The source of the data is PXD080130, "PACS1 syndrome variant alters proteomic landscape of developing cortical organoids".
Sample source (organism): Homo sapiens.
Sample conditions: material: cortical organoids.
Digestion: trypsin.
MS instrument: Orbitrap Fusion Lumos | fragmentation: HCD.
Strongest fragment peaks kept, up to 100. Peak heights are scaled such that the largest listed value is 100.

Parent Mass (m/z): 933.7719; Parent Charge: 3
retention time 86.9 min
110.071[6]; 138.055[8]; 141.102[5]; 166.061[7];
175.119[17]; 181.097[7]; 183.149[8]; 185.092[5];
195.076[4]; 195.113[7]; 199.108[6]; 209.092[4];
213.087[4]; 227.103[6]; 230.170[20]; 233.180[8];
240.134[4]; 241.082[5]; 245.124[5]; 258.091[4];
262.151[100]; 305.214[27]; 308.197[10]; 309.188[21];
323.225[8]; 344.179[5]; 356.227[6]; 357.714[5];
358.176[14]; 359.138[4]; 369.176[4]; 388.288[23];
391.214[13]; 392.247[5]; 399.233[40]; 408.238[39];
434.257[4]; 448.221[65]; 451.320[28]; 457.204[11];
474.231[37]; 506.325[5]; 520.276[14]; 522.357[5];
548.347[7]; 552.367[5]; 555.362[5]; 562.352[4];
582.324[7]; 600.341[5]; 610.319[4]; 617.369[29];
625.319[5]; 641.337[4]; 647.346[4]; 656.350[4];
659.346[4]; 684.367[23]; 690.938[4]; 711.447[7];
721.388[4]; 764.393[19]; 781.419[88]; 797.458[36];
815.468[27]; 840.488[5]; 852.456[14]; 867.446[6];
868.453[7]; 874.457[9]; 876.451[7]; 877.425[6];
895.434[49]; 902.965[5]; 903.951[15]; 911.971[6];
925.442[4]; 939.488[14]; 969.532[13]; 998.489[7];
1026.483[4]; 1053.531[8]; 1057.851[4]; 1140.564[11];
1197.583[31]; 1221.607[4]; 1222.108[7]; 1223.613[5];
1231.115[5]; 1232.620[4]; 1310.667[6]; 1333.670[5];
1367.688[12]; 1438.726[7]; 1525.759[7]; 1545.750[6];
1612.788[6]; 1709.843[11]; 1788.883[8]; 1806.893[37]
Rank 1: [TMTpro]-SRS[Phospho]PT[Phospho]PPSSAGLGSNSAPPIPDSR
Certainty: very high
Modifications: a TMTpro tag on the N-terminus, phosphorylation on S3 and phosphorylation on T5
Elemental formula: C105[13C]7H186N32[15N]2O45P2
Theoretical neutral mass: 2798.2962 Da
Precursor error: -0.8 ppm
Share of listed intensity explained: 60%
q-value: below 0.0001
Order not shown by the fragments: P4-T5, P19-I20, P21-D22
Fragment annotation: {"y1 +R": 175.12, "y2 +S": 262.15, "y4 +PD": 474.23, "y6 +PI": 684.37, "y7 +P": 781.42, "y7++": 391.21, "y8 +A": 852.46, "y9 +S": 939.49, "y10 +N": 1053.53, "y11 +S": 1140.56, "y12 +G": 1197.58, "y13 +L": 1310.67, "y14 +G": 1367.69, "y15 +A": 1438.73, "y16 +S": 1525.76, "y17 +S": 1612.79, "y18 +P": 1709.84, "y19 +P": 1806.89, "y19++": 903.95, "b1 +[TMTpro]-S": 392.25, "b2 +R": 548.35, "b3++ +S[Phospho]": 358.18, "y2-NH3": 245.12, "y4-NH3": 457.20, "y7-NH3": 764.39, "y19-H2O": 1788.88, "b3-H3PO4": 617.37, "b3-H3PO4++": 309.19, "b4-H3PO4++": 357.71, "b5-H3PO4": 895.43, "b5-H3PO4++": 448.22, "b16-H3PO4++": 925.44, "int. PS": 185.09, "int. PP": 195.11, "int. PD": 213.09, "int. PPI": 308.20, "int. PPSS": 369.18, "int. PPIPD": 520.28, "tag ion": 305.21}